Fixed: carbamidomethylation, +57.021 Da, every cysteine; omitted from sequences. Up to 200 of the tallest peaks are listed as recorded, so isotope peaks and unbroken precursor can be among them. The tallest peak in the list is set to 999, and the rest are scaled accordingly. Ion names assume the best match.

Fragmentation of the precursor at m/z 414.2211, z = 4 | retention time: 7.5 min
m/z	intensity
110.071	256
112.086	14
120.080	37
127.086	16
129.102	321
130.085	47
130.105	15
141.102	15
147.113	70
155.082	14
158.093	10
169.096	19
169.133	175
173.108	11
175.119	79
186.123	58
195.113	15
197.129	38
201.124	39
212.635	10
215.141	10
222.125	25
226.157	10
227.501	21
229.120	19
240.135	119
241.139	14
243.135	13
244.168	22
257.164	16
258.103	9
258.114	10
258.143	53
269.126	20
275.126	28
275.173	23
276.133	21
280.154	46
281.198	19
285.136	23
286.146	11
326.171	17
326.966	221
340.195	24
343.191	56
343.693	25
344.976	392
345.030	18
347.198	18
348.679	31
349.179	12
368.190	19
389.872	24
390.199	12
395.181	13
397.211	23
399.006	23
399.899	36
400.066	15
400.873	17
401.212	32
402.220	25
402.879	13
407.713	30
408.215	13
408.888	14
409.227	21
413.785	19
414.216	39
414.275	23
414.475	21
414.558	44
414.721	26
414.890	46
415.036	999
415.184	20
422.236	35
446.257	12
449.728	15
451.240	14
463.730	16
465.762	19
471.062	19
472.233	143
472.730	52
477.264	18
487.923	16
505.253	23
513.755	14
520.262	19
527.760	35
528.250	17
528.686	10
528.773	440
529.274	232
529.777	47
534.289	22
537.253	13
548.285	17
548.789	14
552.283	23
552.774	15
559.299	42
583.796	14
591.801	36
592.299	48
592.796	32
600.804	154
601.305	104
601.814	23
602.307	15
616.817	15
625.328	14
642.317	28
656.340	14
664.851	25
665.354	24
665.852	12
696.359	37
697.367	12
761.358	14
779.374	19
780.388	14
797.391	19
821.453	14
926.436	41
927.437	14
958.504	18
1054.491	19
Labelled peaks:
m/z 147.113: y1
m/z 275.173: y2
m/z 422.236: y3
m/z 559.299: y4
m/z 280.154: y4²⁺
m/z 696.359: y5
m/z 348.679: y5²⁺
m/z 552.283: y9²⁺
m/z 600.804: y10²⁺
m/z 400.873: y10³⁺
m/z 664.851: y11²⁺
m/z 197.129: b2
m/z 326.171: b3
m/z 821.453: b8
m/z 958.504: b9
m/z 548.285: b10²⁺
m/z 616.817: b11²⁺
m/z 129.102: y1-H2O
m/z 130.085: y1-NH3
m/z 258.143: y2-NH3
m/z 592.299: y10-NH3²⁺
m/z 656.340: y11-NH3²⁺
m/z 534.289: b5-NH3
m/z 402.220: b8-H2O²⁺
m/z 169.133: a2
m/z 269.126: internal-PGN
m/z 505.253: internal-PGNVH
m/z 110.071: H immonium
m/z 120.080: F immonium
m/z 130.105: y1-H2O+i
m/z 349.179: y5²⁺+i
m/z 548.789: b10²⁺+i
m/z 592.796: y10-NH3²⁺+i
m/z 601.305: y10²⁺+i
m/z 665.354: y11²⁺+i
m/z 665.852: y11²⁺+2i
m/z 697.367: y5+i
Best hit: PVEKPGNVHHHFQK [99%]
Formula: C75H112N24O19
Monoisotopic mass: 1652.8536 Da
Error: +1.0 ppm
Share of listed intensity explained: 30%
Bond coverage: 10 of 13
Neutral mass: 1652.855 Da
Termini: one end was not made by the enzyme

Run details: Species of origin: Bos taurus. Conditions of this sample: strain: Holstein; material: rumen epithelium. The digestion used trypsin. Instrument: Q Exactive HF, HCD.